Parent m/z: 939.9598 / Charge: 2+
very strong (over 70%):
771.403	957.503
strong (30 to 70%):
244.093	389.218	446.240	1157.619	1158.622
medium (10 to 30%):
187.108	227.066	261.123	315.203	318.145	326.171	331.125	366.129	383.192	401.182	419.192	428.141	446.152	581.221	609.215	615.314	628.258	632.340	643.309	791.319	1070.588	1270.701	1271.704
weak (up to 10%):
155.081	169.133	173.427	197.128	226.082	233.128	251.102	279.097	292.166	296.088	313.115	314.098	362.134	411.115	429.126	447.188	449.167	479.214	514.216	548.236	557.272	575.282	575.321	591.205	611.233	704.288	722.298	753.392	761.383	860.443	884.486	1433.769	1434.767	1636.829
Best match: DQSDYLSIPVEGPYKPA (very strong)
Molecular formula: C85H127N19O29; Precursor error: +0.2 ppm; Share of listed intensity explained: 78%; Bonds covered: 13 of 16; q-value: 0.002; Protein: Adenosylhomocysteinase (BVRB_3g065500, A0A0J8CM32); Protein positions: 467-483; Taxon: Beta vulgaris; Termini: one end was not made by the enzyme; Residues whose order the peaks leave open: D1-Q2, P13-Y14, P16-A17
What each peak is:
y9+ 957.503
b2+ 244.093
int. PYK 389.218
y11+ iso1 1158.622
int. GPYK 446.240
y11+ 1157.619
b4+ 446.152
y6+ 632.340
y2+ 187.108
int. PVEGPY 643.309
int. GPY 318.145
int. SDY 366.129
y12+ iso1 1271.704
y10+ 1070.588
b3+ 331.125
y12+ 1270.701
y6-NH3+ 615.314
b4-H2O+ 428.141
b5+ 609.215
b7-H2O+ 791.319
int. PY 261.123
b2-NH3+ 227.066
int. PVE 326.171
int. PVEG 383.192
y3+ 315.203
a5+ 581.221
int. YK 292.166
int. PY-CO 233.128
b3-H2O+ 313.115
y7+ 761.383
y13+ iso1 1434.767
int. SDYL 479.214
b2-H2O+ 226.082
int. PV-CO 169.133
b4-NH3+ 429.126
y8+ 860.443
b5-H2O+ 591.205
int. EGPY 447.188
int. PV 197.128
int. GP 155.081
b6+ 722.298
int. DY-CO 251.102
y5+ 575.321
int. DY 279.097
b3-NH3+ 314.098
b6-H2O+ 704.288
y13+ 1433.769

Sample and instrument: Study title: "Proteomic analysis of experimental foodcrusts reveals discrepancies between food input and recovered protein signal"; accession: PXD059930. The peptides result from digestion with trypsin. Instrument used: Orbitrap Fusion. Fragmentation used: HCD.